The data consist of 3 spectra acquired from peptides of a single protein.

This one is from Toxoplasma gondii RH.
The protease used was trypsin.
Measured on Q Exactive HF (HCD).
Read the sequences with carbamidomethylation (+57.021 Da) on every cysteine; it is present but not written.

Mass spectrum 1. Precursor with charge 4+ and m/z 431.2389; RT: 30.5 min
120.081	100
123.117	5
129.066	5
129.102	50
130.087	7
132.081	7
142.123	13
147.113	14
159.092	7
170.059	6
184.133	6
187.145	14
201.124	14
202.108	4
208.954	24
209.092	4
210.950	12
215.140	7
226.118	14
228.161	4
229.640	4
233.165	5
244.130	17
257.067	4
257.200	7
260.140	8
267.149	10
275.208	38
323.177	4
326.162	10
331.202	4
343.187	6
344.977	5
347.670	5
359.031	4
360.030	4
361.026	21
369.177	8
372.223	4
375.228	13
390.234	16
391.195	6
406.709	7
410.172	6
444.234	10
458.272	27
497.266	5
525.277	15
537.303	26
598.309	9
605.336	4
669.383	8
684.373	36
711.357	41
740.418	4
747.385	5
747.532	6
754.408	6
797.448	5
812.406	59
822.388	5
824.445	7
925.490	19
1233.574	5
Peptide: ITWRPGVDIFFDKK [0.99]
Ion assignments: y1 +K (147.113), y2 +K (275.208), y3 +D (390.234), y4 +F (537.303), y5 +F (684.373), y12(2+) (754.408), b2 +IT (215.140), b8 (925.490), y1-H2O (129.102), y1-NH3 (130.087), y2-H2O (257.200), y3-H2O (372.223), a2 (187.145), internal PGVD (369.177), internal FDK (391.195), internal FFD (410.172), internal TWR (444.234), internal WRPG (497.266), imm(F) (120.081), imm(W) (159.092)

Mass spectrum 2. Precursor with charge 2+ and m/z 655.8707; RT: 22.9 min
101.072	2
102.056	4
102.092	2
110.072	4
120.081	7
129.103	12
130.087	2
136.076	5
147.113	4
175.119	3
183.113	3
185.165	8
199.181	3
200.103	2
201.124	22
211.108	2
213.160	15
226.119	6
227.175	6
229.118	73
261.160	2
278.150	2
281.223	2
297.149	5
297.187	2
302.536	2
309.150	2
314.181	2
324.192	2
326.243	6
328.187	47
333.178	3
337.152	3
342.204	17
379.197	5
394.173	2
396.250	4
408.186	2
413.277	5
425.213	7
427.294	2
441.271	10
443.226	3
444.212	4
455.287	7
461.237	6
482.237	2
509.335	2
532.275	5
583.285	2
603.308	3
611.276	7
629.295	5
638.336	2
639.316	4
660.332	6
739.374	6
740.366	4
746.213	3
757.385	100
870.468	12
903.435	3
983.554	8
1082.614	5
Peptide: VEVLLPGAAQGEK [0.99]
Ion assignments: y1 +K (147.113), y3 +GE (333.178), y4 +Q (461.237), y5 +A (532.275), y6 +A (603.308), y7 +G (660.332), y8 +P (757.385), y8(2+) (379.197), y9 +L (870.468), y10 +L (983.554), y11 +V (1082.614), b2 +VE (229.118), b3 +V (328.187), b4 +L (441.271), y1-H2O (129.103), y1-NH3 (130.087), y4-H2O (443.226), y4-NH3 (444.212), y8-H2O (739.374), b2-H2O (211.108), a2 (201.124), a4 (413.277), internal VL-CO (185.165), internal LL-CO (199.181), internal AQ (200.103), internal VL (213.160), internal PGA (226.119), internal LL (227.175), internal EVL-H2O (324.192), internal VLL (326.243), internal EVL (342.204), internal PGAAQ (425.213), internal EVLL (455.287), internal PGAAQG (482.237), imm(Q) (101.072), imm(E) (102.056)

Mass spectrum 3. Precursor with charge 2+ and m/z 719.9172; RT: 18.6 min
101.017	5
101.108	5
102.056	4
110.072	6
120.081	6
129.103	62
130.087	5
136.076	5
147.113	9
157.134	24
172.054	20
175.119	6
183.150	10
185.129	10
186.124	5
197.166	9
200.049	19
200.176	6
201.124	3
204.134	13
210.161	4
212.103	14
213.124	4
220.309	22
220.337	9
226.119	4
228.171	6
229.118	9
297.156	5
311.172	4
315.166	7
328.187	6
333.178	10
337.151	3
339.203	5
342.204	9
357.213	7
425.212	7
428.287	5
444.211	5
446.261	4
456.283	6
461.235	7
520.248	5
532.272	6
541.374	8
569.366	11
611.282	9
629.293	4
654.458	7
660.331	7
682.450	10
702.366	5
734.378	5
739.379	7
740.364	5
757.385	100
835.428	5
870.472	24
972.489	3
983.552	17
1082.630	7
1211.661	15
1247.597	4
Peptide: KVEVLLPGAAQGEK [0.90]; or KVEVLLPGAAQEGK [0.05]
The order of two neighbouring residues is in doubt.
Ion assignments (best match): y1 +K (147.113), y3 +GE (333.178), y4 +Q (461.235), y5 +A (532.272), y7 +GA (660.331), y8 +P (757.385), y9 +L (870.472), y10 +L (983.552), y11 +V (1082.630), y12 +E (1211.661), b2 +KV (228.171), b3 +E (357.213), b4 +V (456.283), b5 +L (569.366), b6 +L (682.450), y1-H2O (129.103), y1-NH3 (130.087), y3-H2O (315.166), y4-NH3 (444.211), y8-H2O (739.379), y8-NH3 (740.364), b2-H2O (210.161), b3-H2O (339.203), a1 (101.108), a2 (200.176), a4 (428.287), a5 (541.374), a6 (654.458), internal VE-CO (201.124), internal PGA (226.119), internal VE (229.118), internal PGAA (297.156), internal VEV (328.187), internal EVL (342.204), internal PGAAQ (425.212), imm(E) (102.056)

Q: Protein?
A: Heat shock protein (BN1205_022700, A0A125YY58).

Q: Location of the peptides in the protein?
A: ITWRPGVDIFFDKK (59-72), KVEVLLPGAAQGEK (168-181), VEVLLPGAAQGEK (169-181).

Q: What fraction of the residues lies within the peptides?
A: 28 of 185 residues; coverage 15%.